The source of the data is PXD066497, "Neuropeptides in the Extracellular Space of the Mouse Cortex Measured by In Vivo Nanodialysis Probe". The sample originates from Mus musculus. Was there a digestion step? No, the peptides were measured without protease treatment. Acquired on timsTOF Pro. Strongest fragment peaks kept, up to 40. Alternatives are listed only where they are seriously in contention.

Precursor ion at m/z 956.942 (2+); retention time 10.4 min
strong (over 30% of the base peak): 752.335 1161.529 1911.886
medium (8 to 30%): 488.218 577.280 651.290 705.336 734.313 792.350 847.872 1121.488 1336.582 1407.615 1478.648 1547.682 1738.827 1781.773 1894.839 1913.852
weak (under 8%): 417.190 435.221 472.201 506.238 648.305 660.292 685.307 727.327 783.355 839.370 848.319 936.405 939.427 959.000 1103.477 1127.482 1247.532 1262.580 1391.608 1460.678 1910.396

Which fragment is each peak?
y5+ (506.238), y6+ (577.280), y7+ (648.305), y8+ (705.336), y13+ (1161.529), y14+ (1262.580), y18+ (1738.827), b6+ (651.290), b7+ (752.335), b9+ (936.405), b11+ (1121.488), b14+ (1336.582), b15+ (1407.615), b16+ (1478.648), b17++ (783.355), b18++ (847.872), b19+ (1781.773), y4-H2O+ (417.190), b7-H2O+ (734.313), b10-H2O++ (488.218), b11-H2O+ (1103.477), b13-H2O+ (1247.532), b14-NH3++ (660.292), b16-H2O+ (1460.678), b17-H2O+ (1547.682), b18-NH3++ (839.370)

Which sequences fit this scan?
ACQGKYTPSGQSGAAASESL
Probability correct: 99%
Other contenders: none close

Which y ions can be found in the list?
y5, y6, y7, y8, y13, y14 and y18.

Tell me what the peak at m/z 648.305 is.
The signal at m/z 648.305 corresponds to y7+, namely the last 7 residues (AAASESL), charge 1+.

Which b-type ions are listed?
b6, b7, b9, b11, b14, b15, b16, b17, b18 and b19.

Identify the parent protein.
Fructose-bisphosphate aldolase A (Aldoa, P05064), residues 338 to 357.